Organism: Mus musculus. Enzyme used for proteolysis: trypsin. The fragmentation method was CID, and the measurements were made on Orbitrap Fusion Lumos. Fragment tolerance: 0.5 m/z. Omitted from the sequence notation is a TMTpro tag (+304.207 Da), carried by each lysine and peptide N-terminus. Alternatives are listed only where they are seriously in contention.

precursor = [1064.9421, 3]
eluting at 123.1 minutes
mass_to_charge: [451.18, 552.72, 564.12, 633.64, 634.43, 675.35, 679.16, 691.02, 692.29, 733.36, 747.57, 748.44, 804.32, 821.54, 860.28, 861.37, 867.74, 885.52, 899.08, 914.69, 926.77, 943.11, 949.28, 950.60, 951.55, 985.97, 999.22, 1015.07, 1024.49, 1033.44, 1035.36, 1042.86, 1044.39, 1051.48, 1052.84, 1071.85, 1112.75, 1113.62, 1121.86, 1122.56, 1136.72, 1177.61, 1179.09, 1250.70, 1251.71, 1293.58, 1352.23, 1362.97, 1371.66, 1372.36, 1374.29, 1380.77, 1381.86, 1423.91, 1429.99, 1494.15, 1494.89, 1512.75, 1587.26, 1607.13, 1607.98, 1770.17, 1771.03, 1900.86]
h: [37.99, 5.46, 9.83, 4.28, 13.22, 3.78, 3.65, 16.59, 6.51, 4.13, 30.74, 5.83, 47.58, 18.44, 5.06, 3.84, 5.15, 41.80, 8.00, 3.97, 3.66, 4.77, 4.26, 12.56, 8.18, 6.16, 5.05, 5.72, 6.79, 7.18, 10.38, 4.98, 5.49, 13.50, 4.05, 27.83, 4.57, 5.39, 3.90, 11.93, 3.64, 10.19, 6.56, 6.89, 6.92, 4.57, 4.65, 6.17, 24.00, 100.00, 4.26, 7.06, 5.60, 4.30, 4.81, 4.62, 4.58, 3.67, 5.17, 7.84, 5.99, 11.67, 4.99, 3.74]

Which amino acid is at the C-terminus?
Lysine, symbol K.

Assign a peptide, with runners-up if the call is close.
1. ALPELIYYIILYMQITEEQIK - 99%

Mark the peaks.
b11(2+) (804.32), b12(2+) (885.52), y1 (451.18), b10(2+) (747.57), b15(2+) (1071.85), b20(2+) (1371.66), y4 (821.54), b9(2+) (691.02), y6 (1051.48), b8(2+) (634.43), y5 (950.60), b16(2+) (1122.56), b12 (1770.17), b17-H2O(2+) (1177.61), y2 (564.12), y5 13C (951.55), b11 (1607.13), b9 (1380.77), y3 (692.29), b11 13C (1607.98), b14(2+) (1015.07), b9 13C (1381.86), b12 13C (1771.03), y9 (1423.91), y3-NH3 (675.35)

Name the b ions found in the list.
b8, b9, b10, b11, b12, b14, b15, b16 and b20.

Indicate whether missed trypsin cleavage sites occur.
No.

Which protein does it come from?
Importin-9 (Ipo9, Q91YE6), residues 356 to 376.

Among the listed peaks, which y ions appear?
y1, y2, y3, y4, y5, y6 and y9.